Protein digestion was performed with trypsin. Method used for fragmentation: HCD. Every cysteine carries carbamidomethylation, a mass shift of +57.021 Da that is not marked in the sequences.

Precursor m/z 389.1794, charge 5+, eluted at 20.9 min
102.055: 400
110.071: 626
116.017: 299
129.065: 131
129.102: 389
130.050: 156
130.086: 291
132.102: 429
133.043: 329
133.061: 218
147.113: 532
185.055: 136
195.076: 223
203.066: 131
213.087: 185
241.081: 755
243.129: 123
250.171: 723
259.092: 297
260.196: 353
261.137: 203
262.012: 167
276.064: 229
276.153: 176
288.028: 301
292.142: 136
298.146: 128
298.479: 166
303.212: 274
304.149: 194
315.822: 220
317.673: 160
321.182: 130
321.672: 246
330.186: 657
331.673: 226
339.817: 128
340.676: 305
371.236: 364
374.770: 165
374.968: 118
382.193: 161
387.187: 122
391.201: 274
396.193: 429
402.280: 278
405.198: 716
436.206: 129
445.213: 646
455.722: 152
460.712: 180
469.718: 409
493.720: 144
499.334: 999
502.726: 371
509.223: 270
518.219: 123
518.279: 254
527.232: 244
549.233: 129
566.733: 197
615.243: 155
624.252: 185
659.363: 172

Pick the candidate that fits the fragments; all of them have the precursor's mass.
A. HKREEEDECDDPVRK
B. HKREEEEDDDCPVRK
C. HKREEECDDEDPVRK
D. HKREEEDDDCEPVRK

Answer: B
A count of matched b and y ions gives 10 for A, 14 for B, 8 for C and 8 for D.

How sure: almost certain
Ion assignments: y1 (147.113), y2 (303.212), y3 (402.280), y4 (499.334), y4^2 (250.171), y5 (659.363), y5^2 (330.186), y7^2 (445.213), y8^2 (502.726), b4^2 (276.153), b5^2 (340.676), b6^2 (405.198), b7^2 (469.718), b8^2 (527.232), y1-H2O (129.102), y1-NH3 (130.086), y5-NH3^2 (321.672), y7-H2O^2 (436.206), y8-H2O^2 (493.720), b5-H2O^2 (331.673), b6-H2O^2 (396.193), b7-H2O^2 (460.712), int. EE-H2O (241.081), int. EE (259.092), int. DC (276.064), Imm-E (102.055), Imm-H (110.071), Imm-C(cam) (133.043)